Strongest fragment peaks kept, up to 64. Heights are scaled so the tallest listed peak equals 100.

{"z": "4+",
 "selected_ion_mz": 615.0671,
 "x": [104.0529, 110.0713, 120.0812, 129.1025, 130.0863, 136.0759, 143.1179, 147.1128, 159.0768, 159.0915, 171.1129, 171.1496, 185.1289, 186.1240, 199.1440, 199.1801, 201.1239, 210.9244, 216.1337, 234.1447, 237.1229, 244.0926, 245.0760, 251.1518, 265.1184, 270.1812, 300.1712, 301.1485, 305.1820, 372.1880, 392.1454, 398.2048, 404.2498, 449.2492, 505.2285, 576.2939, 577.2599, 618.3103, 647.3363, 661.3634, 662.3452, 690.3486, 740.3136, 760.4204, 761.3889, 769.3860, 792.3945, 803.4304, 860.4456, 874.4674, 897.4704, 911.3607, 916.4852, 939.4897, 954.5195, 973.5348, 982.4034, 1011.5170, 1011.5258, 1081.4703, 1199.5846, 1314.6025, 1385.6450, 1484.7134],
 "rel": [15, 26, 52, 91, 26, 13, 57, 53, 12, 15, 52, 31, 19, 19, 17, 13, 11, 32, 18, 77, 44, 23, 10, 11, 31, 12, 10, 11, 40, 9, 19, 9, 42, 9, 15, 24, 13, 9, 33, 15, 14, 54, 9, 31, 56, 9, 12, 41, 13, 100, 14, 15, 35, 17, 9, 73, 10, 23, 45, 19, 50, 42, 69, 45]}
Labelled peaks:
mz,ion
874.47,b8
129.10,y1-H2O
234.14,y2
973.53,b9
1385.65,y15
143.12,internal-AV-CO
690.35,b6
147.11,y1
120.08,F immonium
171.11,internal-AV
1199.58,y13
1484.71,y16
1011.53,y11
1314.60,y14
404.25,y4
803.43,b7
305.18,y3
647.34,y7
171.15,internal-VV-CO
760.42,y8
130.09,y1-NH3
110.07,H immonium
576.29,y6
244.09,internal-ADG
185.13,internal-LA
392.15,internal-DEF
186.12,b2
216.13,y2-H2O
199.14,internal-VV
505.23,internal-DEFI
104.05,M immonium
897.47,y9
577.26,b5
159.08,internal-AS
270.18,internal-AVV
792.39,y17²⁺
251.15,internal-HL
301.15,b3
245.08,internal-DE
Call: GKDEFILAVVADGMGGHLAGDVASK [0.99]
Mods: none
Elemental formula: C107H173N29O35S
Theoretical neutral mass: 2456.2370 Da
Mass error: +0.9 ppm
Bonds covered: 19 of 24
Protein: Protein phosphatase PrpC (prpC, O34779)
Position in protein: 25-49
Species: Bacillus subtilis
Stretches of unproven order: G1-K2, E4-F5, G13-M14, G20-D21

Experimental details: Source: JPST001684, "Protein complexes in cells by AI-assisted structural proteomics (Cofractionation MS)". Derived from Bacillus subtilis subsp. subtilis str. 168. Sample details: strain: 168. Protease: trypsin. Instrument for these spectra: Q Exactive.